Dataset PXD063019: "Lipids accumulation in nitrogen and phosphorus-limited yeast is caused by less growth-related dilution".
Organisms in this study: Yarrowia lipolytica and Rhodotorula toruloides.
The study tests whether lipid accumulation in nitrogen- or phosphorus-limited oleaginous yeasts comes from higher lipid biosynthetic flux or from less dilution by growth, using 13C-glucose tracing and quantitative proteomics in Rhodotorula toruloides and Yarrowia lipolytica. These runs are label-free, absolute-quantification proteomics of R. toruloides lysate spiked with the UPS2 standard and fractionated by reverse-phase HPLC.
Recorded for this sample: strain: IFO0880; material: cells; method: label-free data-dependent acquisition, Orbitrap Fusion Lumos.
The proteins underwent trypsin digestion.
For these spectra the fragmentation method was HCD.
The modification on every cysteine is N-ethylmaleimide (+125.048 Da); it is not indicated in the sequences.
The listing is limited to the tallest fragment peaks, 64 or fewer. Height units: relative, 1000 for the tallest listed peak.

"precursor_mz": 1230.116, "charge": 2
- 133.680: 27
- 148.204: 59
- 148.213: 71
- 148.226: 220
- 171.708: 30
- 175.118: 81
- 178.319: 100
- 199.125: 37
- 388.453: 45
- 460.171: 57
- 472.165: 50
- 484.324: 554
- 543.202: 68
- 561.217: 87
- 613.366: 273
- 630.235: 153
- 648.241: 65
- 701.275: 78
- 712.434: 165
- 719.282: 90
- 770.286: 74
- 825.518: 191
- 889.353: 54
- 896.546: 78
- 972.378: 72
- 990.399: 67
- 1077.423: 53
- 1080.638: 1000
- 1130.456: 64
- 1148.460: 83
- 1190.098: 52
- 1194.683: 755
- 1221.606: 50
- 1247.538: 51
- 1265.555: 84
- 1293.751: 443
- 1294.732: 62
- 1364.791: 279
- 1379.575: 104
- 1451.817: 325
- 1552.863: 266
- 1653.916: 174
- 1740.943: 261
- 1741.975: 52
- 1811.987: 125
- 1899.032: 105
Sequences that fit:
- TDSDAASASTTSAVNPSAIVEPVLR	99%
PTMs: none | Calculated mass: 2458.2187 Da | Cleavages seen: 16 of 24 | Source protein: Alpha/Beta hydrolase fold (FGENESH: predicted gene_17.27, A0A0K3CQP9) | Residues: 474-498 | Organism: Rhodotorula toruloides | Precursor neutral mass: 2458.217 Da
Fragment assignments:
m/z 175.118: y1 +R
m/z 484.324: y4 +PVL
m/z 613.366: y5 +E
m/z 712.434: y6 +V
m/z 825.518: y7 +I
m/z 896.546: y8 +A
m/z 1080.638: y10 +PS
m/z 1194.683: y11 +N
m/z 1293.751: y12 +V
m/z 1364.791: y13 +A
m/z 1451.817: y14 +S
m/z 1552.863: y15 +T
m/z 1653.916: y16 +T
m/z 1740.943: y17 +S
m/z 1811.987: y18 +A
m/z 1899.032: y19 +S
m/z 561.217: b6
m/z 648.241: b7 +S
m/z 719.282: b8 +A
m/z 1265.555: b14
m/z 1379.575: b15 +N
m/z 472.165: b5-H2O
m/z 543.202: b6-H2O
m/z 630.235: b7-H2O
m/z 701.275: b8-H2O
m/z 889.353: b10-H2O
m/z 990.399: b11-H2O
m/z 1077.423: b12-H2O
m/z 1148.460: b13-H2O
m/z 1247.538: b14-H2O
m/z 1221.606: precursor-NH3++